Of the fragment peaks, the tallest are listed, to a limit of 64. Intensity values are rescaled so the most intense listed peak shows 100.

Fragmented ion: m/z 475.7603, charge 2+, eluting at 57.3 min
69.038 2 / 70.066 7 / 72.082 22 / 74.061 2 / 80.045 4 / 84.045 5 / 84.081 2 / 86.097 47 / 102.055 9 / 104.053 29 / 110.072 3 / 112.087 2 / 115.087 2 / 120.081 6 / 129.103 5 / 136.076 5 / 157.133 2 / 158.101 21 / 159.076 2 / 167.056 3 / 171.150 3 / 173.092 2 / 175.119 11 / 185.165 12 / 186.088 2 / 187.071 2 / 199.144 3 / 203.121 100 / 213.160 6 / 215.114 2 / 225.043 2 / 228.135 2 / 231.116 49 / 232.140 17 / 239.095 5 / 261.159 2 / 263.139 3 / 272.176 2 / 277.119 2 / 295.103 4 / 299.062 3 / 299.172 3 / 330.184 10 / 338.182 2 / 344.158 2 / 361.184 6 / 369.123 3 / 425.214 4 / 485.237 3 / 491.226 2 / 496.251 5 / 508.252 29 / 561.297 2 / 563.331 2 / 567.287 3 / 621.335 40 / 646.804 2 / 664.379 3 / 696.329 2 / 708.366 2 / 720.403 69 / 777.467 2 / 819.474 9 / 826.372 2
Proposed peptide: MVVLFEGR
P(correct): 99%
Modified residues: none
Chemical formula: C43H71N11O11S
Precursor mass error: +0.6 ppm
Intensity explained: 80%
Backbone bonds with an ion: 7 of 7
Order not fixed by the main ion series: none
Fragment ions: 203.121 (a2), 720.403 (y6), 231.116 (b2), 86.097 (immonium L/I), 621.335 (y5), 104.053 (immonium M), 508.252 (y4), 72.082 (immonium V), 232.140 (y2), 185.165 (int VL-CO), 175.119 (y1), 330.184 (b3), 819.474 (y7), 102.055 (immonium E), 120.081 (immonium F), 213.160 (int VL), 361.184 (y3), 84.045 (immonium E-H2O), 171.150 (int VV-CO), 199.144 (int VV), 112.087 (immonium R-NH3), 277.119 (int FE), 215.114 (y2-NH3), 491.226 (y4-NH3), 344.158 (y3-NH3), 261.159 (int LF)
Likely interfering peptide: ADLNAIEEAASYR (3+, m/z 474.90): 187.071 (b2), 338.182 (y2), 425.214 (y3), 485.237 (b5), 496.251 (y4), 567.287 (y5), 696.329 (y6)

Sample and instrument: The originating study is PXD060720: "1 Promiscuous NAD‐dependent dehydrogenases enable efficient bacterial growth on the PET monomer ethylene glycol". The sample was taken from Paracoccus denitrificans SD1. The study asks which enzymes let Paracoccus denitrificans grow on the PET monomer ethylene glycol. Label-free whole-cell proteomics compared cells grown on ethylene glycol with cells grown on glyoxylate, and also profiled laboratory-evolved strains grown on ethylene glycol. Experimental condition: material: cells. The protease here was trypsin. Spectra from Orbitrap Exploris 480, fragmentation method HCD.